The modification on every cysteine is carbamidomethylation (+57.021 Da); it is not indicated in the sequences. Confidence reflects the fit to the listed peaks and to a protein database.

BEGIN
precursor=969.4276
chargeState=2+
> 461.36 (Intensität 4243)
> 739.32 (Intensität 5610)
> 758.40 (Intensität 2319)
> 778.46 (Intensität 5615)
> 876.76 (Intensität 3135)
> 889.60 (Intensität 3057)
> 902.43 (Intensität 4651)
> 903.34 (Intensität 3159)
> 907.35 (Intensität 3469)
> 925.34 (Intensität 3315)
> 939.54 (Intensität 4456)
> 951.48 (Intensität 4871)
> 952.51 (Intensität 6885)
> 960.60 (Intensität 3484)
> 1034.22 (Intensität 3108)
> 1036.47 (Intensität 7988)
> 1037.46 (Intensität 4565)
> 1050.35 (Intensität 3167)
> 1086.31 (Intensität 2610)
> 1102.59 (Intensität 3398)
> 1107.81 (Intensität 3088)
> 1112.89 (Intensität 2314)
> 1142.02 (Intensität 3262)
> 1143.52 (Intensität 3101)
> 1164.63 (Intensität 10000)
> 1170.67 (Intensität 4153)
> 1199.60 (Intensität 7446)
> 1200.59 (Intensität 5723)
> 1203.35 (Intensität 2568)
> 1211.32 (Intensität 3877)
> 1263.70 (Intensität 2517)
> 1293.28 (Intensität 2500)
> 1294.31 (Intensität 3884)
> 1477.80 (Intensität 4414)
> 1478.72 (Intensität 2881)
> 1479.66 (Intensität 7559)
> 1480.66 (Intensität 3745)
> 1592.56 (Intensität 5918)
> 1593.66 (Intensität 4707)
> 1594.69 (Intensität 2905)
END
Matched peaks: {"y8": 907.35, "y9": 1036.47, "y10": 1199.60, "y12": 1477.80, "b4": 461.36, "b6": 739.32, "b7": 902.43, "b10": 1293.28, "b12": 1479.66, "b13": 1592.56, "prec-H2O 2+": 960.60, "b7 isotope": 903.34, "y9 isotope": 1037.46, "y10 isotope": 1200.59, "y12 isotope": 1478.72, "b12 isotope": 1480.66, "b13 isotope": 1593.66}
Best hit: [+27.9949]-TAFIDYYEM[+15.9949]DDALQAK
Est. probability: 40%
Could also be: -
Measured neutral mass: 1936.841 Da

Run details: Sample species: Arabidopsis thaliana. The protein sample was treated with trypsin for digestion. Analysis was carried out on LTQ Orbitrap Velos. The fragment scans are low resolution (about ±0.5 m/z).